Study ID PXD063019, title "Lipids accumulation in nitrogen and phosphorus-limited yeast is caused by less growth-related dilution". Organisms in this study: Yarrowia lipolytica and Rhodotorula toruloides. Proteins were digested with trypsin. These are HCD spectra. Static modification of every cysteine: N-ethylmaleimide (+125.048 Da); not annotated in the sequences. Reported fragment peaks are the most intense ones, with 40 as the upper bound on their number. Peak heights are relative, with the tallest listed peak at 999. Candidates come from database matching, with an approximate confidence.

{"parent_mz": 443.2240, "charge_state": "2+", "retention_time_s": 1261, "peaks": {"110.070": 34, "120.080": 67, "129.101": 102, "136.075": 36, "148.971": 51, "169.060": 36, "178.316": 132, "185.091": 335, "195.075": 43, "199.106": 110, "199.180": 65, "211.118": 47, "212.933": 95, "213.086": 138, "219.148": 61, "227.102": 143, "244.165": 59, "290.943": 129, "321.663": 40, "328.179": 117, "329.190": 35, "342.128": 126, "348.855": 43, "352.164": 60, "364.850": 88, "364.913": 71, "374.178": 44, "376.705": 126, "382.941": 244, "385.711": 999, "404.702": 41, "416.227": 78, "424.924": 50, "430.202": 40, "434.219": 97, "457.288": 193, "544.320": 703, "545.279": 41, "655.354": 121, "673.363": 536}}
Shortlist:
1. DPESGRPK: 99%
PTMs: none | Chemical formula: C36H60N12O14 | Mass error: -2.0 ppm | Explained intensity: 72% | Backbone bonds with an ion: 5 of 7 | Measured neutral mass: 884.433 Da | Cleavage: one end was not made by the enzyme | Order taken from the database: G5-R6, P7-K8
Matched peaks: 385.711 y(7)(2+); 544.320 y(5); 673.363 y(6); 185.091 a(2); 457.288 y(4); 227.102 internal-PE; 213.086 b(2); 376.705 y(7)-18(2+); 342.128 b(3); 655.354 y(6)-18; 328.179 y(6)-18(2+); 199.106 internal-PE-28; 129.101 y(1)-18; 434.219 p-18(2+); 244.165 y(2); 195.075 b(2)-18; 430.202 internal-ESGR